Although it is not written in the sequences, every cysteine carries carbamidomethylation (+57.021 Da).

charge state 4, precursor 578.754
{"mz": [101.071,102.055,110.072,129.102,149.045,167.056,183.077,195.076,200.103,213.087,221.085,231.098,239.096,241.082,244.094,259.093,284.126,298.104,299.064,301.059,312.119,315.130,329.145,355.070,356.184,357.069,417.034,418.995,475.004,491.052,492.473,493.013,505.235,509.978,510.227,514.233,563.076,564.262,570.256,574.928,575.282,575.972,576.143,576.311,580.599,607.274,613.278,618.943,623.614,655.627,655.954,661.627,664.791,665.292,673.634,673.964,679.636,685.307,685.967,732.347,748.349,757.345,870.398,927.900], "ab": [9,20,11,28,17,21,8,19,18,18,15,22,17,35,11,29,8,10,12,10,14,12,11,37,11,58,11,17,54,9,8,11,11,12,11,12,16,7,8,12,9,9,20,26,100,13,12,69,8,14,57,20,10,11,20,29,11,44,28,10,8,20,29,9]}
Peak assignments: 748.35 [y6] | 664.79 [y11++] | 757.35 [y13++ +GK] | 505.24 [y13+++] | 870.40 [y15++ +PE] | 580.60 [y15+++] | 618.94 [y16+++ +D] | 661.63 [y17+++ +Q] | 685.31 [y18+++ +A] | 514.23 [y18++++] | 259.09 [b2 +EE] | 241.08 [b2-H2O] | 312.12 [b3-H2O] | 102.06 [a1] | 231.10 [a2] | 284.13 [int(PEG)] | 315.13 [int(AQD)] | 329.15 [int(EAQ)] | 101.07 [imm. Q] | 110.07 [imm. H] | 665.29 [y11++ iso1]
Top hit: EEAQDPEGKGEQEHSQQKEE, probability 90%
Molecular formula: C92H142N28O42; Share of listed intensity explained: 40%; Bonds covered: 7 of 19; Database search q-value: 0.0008; Taxon: Homo sapiens; Precursor neutral mass: 2310.987 Da; Order not shown by the fragments: P6-E7, G8-K9, G10-H14, S15-E20

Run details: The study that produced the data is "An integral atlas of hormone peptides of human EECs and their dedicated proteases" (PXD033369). Material from Homo sapiens was analysed. Sample conditions: genotype: wild type. Sample preparation did not include digestion with a protease. The mass spectrometer was Orbitrap Exploris 480.